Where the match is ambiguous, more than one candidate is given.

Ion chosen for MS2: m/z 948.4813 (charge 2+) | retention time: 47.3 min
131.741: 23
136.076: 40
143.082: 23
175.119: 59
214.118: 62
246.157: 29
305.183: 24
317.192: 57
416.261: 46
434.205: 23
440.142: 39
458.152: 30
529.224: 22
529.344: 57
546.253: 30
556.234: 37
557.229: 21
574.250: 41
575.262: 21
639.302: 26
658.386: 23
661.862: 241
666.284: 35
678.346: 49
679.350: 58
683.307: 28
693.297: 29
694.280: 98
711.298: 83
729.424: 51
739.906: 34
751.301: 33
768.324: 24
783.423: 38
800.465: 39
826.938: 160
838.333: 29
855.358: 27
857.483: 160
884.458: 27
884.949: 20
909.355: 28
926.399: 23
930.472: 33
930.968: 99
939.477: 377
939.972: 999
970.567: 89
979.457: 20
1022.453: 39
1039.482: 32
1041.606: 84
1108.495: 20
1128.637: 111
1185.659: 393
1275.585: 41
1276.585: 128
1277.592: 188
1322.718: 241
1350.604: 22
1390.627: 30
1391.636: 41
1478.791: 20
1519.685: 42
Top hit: QDSSGVHGSALGAAEIVAAR (99%)
Precursor mass error: -0.9 ppm | Backbone bonds with an ion: 18 of 19 | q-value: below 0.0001 | Observed mass: 1894.948 Da | Stretches of unproven order: G5-V6
Assigned peaks: 175.119 -> y1, 246.157 -> y2, 317.192 -> y3, 416.261 -> y4, 458.152 -> b5-NH3, 529.344 -> y5, 546.253 -> a6, 556.234 -> b6-H2O, 574.250 -> b6, 575.262 -> b13-H2O++, 658.386 -> y6, 661.862 -> y14++, 683.307 -> a7, 693.297 -> b7-H2O, 694.280 -> b7-NH3, 711.298 -> b7, 729.424 -> y7, 739.906 -> y16++, 751.301 -> b8-NH3, 768.324 -> b8, 783.423 -> y17++, 800.465 -> y8, 826.938 -> y18++, 838.333 -> b9-NH3, 855.358 -> b9, 857.483 -> y9, 884.458 -> y19++, 926.399 -> b10, 939.477 -> p-H2O++, 939.972 -> p-NH3++, 970.567 -> y10, 1022.453 -> b11-NH3, 1039.482 -> b11, 1041.606 -> y11, 1128.637 -> y12, 1185.659 -> y13, 1322.718 -> y14
Another precursor seems to contribute: AAAYGANPAEDANPFEGTK/2 at m/z 947.43, with 143.082 -> b2, 214.118 -> b3, 305.183 -> y3, 434.205 -> b5, 678.346 -> y6, 1275.585 -> y12

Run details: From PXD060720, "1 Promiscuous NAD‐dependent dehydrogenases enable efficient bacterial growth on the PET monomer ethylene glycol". In terms of species, the sample is from Paracoccus denitrificans SD1. Experimental condition: material: cells. Digestion of the proteins employed trypsin. Acquired on Orbitrap Exploris 480 with HCD.